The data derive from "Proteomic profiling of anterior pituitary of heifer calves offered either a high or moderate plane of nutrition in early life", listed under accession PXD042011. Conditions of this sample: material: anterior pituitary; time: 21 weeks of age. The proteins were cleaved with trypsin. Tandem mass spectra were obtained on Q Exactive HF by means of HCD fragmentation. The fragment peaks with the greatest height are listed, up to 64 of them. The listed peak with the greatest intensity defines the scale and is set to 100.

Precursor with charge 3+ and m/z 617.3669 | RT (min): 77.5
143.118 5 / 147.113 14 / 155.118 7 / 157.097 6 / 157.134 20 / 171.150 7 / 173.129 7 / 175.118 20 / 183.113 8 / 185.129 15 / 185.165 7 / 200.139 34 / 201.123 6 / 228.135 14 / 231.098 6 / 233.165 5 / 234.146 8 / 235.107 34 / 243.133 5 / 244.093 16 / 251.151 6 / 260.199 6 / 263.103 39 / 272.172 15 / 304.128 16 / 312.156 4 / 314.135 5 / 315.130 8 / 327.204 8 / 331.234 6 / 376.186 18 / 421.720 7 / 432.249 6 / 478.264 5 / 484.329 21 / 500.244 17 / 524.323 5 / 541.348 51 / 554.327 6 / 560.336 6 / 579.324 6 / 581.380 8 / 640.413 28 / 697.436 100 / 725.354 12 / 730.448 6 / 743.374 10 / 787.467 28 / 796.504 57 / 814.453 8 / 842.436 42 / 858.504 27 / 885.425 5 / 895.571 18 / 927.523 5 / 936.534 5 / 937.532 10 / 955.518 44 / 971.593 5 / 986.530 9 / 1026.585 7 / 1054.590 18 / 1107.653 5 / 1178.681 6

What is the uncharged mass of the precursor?
In daltons, 1849.079, from (m/z − 1.00728) × 3.

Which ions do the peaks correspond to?
GV internal: 157.097
y1: 175.118
b8²⁺: 421.720
b9²⁺: 478.264
y4: 484.329
b4: 500.244
y5-NH3: 524.323
y5: 541.348
y6: 640.413
y7: 697.436
b7-H2O: 725.354
b7: 743.374
y8: 796.504
b8: 842.436
y9: 895.571
a9: 927.523
b9: 955.518
b10: 1054.590

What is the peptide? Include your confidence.
#1 LRDN[+0.9840]GVSVLVVGVGPVLR (probable)